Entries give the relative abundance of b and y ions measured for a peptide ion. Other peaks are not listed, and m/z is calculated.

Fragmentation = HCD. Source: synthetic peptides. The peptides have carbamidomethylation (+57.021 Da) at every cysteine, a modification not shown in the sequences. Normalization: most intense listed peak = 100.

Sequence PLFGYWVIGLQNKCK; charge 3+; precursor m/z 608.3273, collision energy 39
147.113	10	y1+
211.144	57	b2+
307.143	56	y2+
358.213	15	b3+
415.234	20	b4+
424.226	13	y7++
435.238	30	y3+
480.768	8	y8++
530.303	2	y9++
549.281	38	y4+
578.297	39	b5+
623.342	5	y10++
677.340	25	y5+
764.377	38	b6+
790.424	18	y6+
847.445	100	y7+
863.445	15	b7+
960.530	71	y8+
1059.598	26	y9+
1245.677	7	y10+

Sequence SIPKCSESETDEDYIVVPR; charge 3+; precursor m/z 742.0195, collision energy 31
175.119	11	y1+
201.123	23	b2+
272.172	57	y2+
371.240	51	y3+
470.309	100	y4+
583.393	62	y5+
739.801	4	b13++
746.456	36	y6+
802.376	4	b7+
821.333	4	b14++
861.483	29	y7+
990.525	15	y8+
1012.467	21	y17++
1018.451	4	b9+
1105.552	15	y9+
1119.499	1	b10+
1206.600	10	y10+
1234.526	3	b11+
1422.675	1	y12+
1478.595	4	b13+

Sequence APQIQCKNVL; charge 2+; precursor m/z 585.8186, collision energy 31
132.102	19	y1+
169.097	56	b2+
231.170	29	y2+
297.156	58	b3+
410.240	34	b4+
413.716	15	b7++
470.737	93	b8++
473.308	18	y4+
520.271	36	b9++
538.298	34	b5+
550.300	100	y9++
633.339	36	y5+
698.329	24	b6+
761.397	36	y6+
826.424	74	b7+
874.482	44	y7+
940.467	55	b8+
1002.540	22	y8+

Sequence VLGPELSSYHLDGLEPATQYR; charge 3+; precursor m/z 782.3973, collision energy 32
175.119	7	y1+
213.160	29	b2+
270.181	8	b3+
338.182	5	y2+
368.193	21	y6++
466.241	6	y3+
496.277	1	b5+
567.289	12	y4+
638.326	10	y5+
700.352	15	y12++
735.378	100	y6+
781.884	4	y13++
825.400	8	y14++
864.421	22	y7+
868.916	21	y15++
925.458	17	y16++
977.505	5	y8+
989.979	8	y17++
1034.526	29	y9+
1038.505	10	y18++
1067.016	45	y19++
1123.558	4	y20++
1149.553	29	y10+
1262.638	20	y11+
1399.696	17	y12+
1562.760	2	y13+
1649.792	2	y14+
1736.824	3	y15+